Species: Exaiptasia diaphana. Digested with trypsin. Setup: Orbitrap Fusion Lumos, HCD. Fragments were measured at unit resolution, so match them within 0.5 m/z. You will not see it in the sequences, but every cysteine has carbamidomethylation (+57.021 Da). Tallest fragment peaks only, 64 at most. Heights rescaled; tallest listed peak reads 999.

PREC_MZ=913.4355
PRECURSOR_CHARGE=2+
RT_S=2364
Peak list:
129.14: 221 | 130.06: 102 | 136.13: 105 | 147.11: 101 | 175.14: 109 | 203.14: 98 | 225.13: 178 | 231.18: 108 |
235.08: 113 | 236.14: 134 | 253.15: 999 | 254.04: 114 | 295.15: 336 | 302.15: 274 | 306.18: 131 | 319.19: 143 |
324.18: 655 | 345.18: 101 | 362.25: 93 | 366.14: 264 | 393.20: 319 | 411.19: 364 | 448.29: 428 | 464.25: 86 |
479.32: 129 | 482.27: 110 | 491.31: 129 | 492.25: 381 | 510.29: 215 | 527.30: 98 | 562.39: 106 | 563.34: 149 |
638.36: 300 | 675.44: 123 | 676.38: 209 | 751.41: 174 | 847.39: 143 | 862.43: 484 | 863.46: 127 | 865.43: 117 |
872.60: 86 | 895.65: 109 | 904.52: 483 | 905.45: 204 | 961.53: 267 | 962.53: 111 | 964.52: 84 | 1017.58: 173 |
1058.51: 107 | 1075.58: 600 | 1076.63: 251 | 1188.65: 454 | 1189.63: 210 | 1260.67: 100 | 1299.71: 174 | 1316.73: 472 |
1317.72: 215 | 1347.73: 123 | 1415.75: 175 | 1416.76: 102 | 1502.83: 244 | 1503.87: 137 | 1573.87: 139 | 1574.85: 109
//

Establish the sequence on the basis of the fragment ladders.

Precursor at m/z 913.4355 and 2+, hence neutral mass 1824.856 Da.

The y ladder begins at 19.018 (water plus a proton) and is read from the C-terminus:
y1 175.14: +156.12 = R
y3 319.19: +144.05 = a mass that would fit G + S
y4 448.29: +129.10 = E
y5 563.34: +115.05 = D
y6 676.38: +113.04 = L/I
y? 862.43: +186.05 = a mass that would fit W, or A + D, or E + G, or S + V
y? 961.53: +99.10 = V
y? 1075.58: +114.05 = N
y? 1188.65: +113.07 = L/I
y? 1316.73: +128.08 = K/Q
y? 1415.75: +99.02 = V
y? 1502.83: +87.08 = S
y? 1573.87: +71.04 = A
How far from the last y ion to MH+? 251.99 = a mass that would fit D + H

b fragments, read from the N-terminus, starting with one proton (1.007):
b2 253.15: +252.14 = a mass that would fit D + H
b3 324.18: +71.03 = A
b4 411.19: +87.01 = S
b5 510.29: +99.10 = V
b6 638.36: +128.07 = K/Q
b7 751.41: +113.05 = L/I
b8 865.43: +114.02 = N
b9 964.52: +99.09 = V

Combined: [gap 252.14]ASV(K/Q)LNV[gap 186.05]LDE[gap 144.05]R. These steps give only the mass of each gap. Mass does not tell L from I, so L stands for either.

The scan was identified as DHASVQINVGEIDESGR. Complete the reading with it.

DH weighs 252.086, for the gap of 252.14.
GE weighs 186.064, for the gap of 186.05.
SG weighs 144.053, for the gap of 144.05.
Whole peptide: calculated 1824.860 Da, measured 1824.856.

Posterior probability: 0.99
Matched peaks: y1 = 175.14, y3 = 319.19, y4 = 448.29, y5 = 563.34, y6 = 676.38, y8 = 862.43, y9 = 961.53, y10 = 1075.58, y11 = 1188.65, y12 = 1316.73, y13 = 1415.75, y14 = 1502.83, y15 = 1573.87, b2 = 253.15, b3 = 324.18, b4 = 411.19, b5 = 510.29, b6 = 638.36, b7 = 751.41, b8 = 865.43, b9 = 964.52, y3-NH3 = 302.15, y10-NH3 = 1058.51, y12-NH3 = 1299.71, b2-H2O = 235.08, b2-NH3 = 236.14, b3-H2O = 306.18, b4-H2O = 393.20, b5-H2O = 492.25, a2 = 225.13, a5 = 482.27, precursor-H2O++ = 904.52, y8 M+1 = 863.46, y9 M+1 = 962.53, y10 M+1 = 1076.63, y11 M+1 = 1189.63, y12 M+1 = 1317.72, y13 M+1 = 1416.76, y14 M+1 = 1503.87, y15 M+1 = 1574.85